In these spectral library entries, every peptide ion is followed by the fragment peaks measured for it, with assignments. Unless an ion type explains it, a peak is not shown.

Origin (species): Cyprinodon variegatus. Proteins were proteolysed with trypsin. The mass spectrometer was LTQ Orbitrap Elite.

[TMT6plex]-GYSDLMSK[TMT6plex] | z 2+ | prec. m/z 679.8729
136.076 → 6.4 Y immonium
230.170 → 100.0 cleaved tag
259.197 → 6.4 a(1)
287.192 → 15.5 b(1)
376.276 → 17.8 y(1)
422.260 → 12.9 a(2)
450.255 → 6.3 b(2)
463.308 → 15.7 y(2)
509.291 → 3.8 a(3)
537.286 → 2.5 b(3)
594.349 → 10.1 y(3)
652.314 → 70.3 b(4)
707.434 → 10.0 y(4)
737.401 → 4.1 a(5)
765.397 → 18.1 b(5)
822.455 → 3.7 y(5)
868.439 → 2.9 a(6)
896.437 → 8.2 b(6)
909.492 → 4.5 y(6)
1358.733 → 30.7 p
Certainty: very high, 99%

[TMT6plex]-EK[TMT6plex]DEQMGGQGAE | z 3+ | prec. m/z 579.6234
101.071 → 21.5 Q immonium
102.055 → 17.8 E immonium
104.053 → 18.5 M immonium
148.060 → 52.7 y(1)
219.097 → 16.0 y(2)
230.170 → 94.8 cleaved tag
416.252 → 47.8 b(3)(2+)
480.773 → 30.5 b(4)(2+)
544.802 → 100.0 b(5)(2+)
610.324 → 18.4 b(6)(2+)
638.833 → 62.4 b(7)(2+)
667.347 → 54.6 b(8)(2+)
Certainty: very high, 99%

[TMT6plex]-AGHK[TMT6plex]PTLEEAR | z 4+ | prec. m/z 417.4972
110.071 → 33.8 H immonium
158.092 → 5.9 y(1)-NH3
175.119 → 31.9 y(1)
229.130 → 5.1 y(2)-NH3
230.170 → 100.0 cleaved tag
246.156 → 16.9 y(2)
248.148 → 10.8 b(3)(2+)
301.208 → 8.8 b(1)
330.234 → 7.7 a(2)
358.229 → 43.3 b(2)
375.200 → 3.5 y(3)
467.293 → 71.3 a(3)
486.230 → 3.2 y(4)-H2O
495.287 → 4.6 b(3)
504.242 → 14.8 y(4)
617.323 → 14.7 y(5)
718.372 → 21.5 y(6)
815.425 → 7.0 y(7)
824.552 → 24.2 a(4)
852.545 → 58.7 b(4)
Certainty: very high, 99%

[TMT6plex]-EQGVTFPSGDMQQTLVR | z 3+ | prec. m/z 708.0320
101.071 → 11.9 Q immonium
120.081 → 100.0 F immonium
175.119 → 9.7 y(1)
230.170 → 83.7 cleaved tag
260.088 → 12.0 int(SGD)
357.142 → 15.0 int(PSGD)
359.213 → 15.2 b(1)
470.242 → 32.0 b(2)-NH3
487.272 → 19.8 b(2)
488.321 → 9.6 y(4)
544.291 → 85.5 b(3)
615.366 → 66.7 a(4)
643.361 → 56.1 b(4)
716.412 → 15.7 a(5)
726.396 → 46.6 b(5)-H2O
744.405 → 45.5 b(5)
863.477 → 16.6 a(6)
875.477 → 26.3 y(7)
891.483 → 12.7 b(6)
1134.561 → 57.8 y(10)
1231.602 → 42.4 y(11)
Certainty: very high, 99%